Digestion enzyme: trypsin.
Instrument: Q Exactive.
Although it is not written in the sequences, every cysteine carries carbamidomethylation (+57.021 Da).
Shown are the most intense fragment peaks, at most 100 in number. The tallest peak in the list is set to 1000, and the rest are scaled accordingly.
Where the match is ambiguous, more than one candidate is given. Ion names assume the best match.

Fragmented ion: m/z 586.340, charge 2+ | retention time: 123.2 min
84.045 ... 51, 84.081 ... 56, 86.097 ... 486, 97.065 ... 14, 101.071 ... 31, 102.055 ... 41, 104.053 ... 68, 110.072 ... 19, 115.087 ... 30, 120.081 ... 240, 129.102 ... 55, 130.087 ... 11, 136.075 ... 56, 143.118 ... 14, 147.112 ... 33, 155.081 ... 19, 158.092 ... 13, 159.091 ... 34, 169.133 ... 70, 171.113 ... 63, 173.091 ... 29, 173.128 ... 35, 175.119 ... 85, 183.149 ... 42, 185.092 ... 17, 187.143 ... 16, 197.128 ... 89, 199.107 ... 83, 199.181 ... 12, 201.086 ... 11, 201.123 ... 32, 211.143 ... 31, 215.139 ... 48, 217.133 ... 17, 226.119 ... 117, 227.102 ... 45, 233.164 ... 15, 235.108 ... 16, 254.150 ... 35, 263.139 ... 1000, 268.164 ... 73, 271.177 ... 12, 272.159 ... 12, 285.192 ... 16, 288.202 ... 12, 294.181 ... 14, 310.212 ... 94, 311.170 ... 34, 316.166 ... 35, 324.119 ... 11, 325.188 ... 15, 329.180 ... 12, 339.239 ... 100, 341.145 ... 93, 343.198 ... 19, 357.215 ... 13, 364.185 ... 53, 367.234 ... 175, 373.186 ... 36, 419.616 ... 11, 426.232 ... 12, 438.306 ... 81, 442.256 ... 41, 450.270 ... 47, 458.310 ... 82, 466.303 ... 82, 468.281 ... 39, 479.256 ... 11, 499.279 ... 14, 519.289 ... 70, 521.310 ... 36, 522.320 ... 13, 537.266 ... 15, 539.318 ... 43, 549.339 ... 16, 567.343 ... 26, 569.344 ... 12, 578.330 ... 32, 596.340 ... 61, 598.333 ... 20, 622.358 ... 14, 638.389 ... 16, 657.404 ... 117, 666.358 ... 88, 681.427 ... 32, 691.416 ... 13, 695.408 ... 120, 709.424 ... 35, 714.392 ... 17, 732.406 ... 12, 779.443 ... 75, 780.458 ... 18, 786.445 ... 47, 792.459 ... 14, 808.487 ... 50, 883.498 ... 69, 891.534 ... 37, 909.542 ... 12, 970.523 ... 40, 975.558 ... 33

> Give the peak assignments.
263.139 [y2] | 86.097 [imm L/I] | 120.081 [imm F] | 367.234 [b4] | 695.408 [b8] | 339.239 [a4] | 310.212 [b3] | 197.128 [b2] | 199.107 [int TP] | 466.303 [b5] | 438.306 [a5] | 268.164 [int PLG] | 169.133 [a2] | 171.113 [int LG] | 364.185 [y3] | 808.487 [b9] | 215.139 [int IT] | 539.318 [int PLGVTA] | 183.149 [int PL-CO] | 468.281 [int PLGVT] | 891.534 [b10-H2O] | 254.150 [int VTA-H2O] | 173.128 [int VT-CO] | 975.558 [y10] | 201.123 [int VT] | 211.143 [int PL] | 173.091 [int TA] | 567.343 [b6] | 343.198 [int TAGI] | 155.081 [int TA-H2O] | 638.389 [b7] | 187.143 [int IT-CO] | 549.339 [b6-H2O] | 143.118 [int LG-CO] | 272.159 [int VTA] | 909.542 [b10] | 329.180 [int GVTA]

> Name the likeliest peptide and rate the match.
VPLGVTAGITPF (prob. 99%)

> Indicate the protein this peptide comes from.
methylmalonate-semialdehyde dehydrogenase (CoA acylating) (MEDL_13616, A0A8S3QX71), residues 158 to 169 (other genes whose proteins hold it: 1).

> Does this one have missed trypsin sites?
No missed cleavages.

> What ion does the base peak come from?
Identity of m/z 263.139: y2 - the last 2 residues (PF), charge 1+.